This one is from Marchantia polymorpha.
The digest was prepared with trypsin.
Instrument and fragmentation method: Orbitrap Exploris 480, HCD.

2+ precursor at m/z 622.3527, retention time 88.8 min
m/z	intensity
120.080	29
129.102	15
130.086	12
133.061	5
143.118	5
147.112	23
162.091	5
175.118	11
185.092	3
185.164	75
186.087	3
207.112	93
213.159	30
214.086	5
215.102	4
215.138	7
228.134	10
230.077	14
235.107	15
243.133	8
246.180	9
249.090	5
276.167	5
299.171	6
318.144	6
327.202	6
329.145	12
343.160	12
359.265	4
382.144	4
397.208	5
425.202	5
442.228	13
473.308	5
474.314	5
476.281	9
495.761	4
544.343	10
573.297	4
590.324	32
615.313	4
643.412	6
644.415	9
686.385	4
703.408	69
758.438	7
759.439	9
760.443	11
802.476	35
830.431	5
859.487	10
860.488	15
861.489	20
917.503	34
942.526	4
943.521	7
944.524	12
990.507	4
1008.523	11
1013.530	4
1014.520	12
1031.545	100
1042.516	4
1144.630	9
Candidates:
1. VLNDVLNSLTR [secure]
Mods: none
Chemical formula: C53H94N16O18
Mass error: -1.9 ppm
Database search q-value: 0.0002
Measured neutral mass: 1242.691 Da
Peak identities: 175.118 y1, 185.164 a2, 213.159 b2, 215.102 internal DV, 215.138 internal LT, 228.134 internal LN, 230.077 internal ND, 276.167 y2, 327.202 b3, 329.145 internal NDV, 343.160 internal LND, 425.202 b4-NH3, 442.228 b4, 476.281 y4, 573.297 y5-NH3, 590.324 y5, 686.385 y6-NH3, 703.408 y6, 802.476 y7, 917.503 y8, 1013.530 y9-H2O, 1014.520 y9-NH3, 1031.545 y9, 1144.630 y10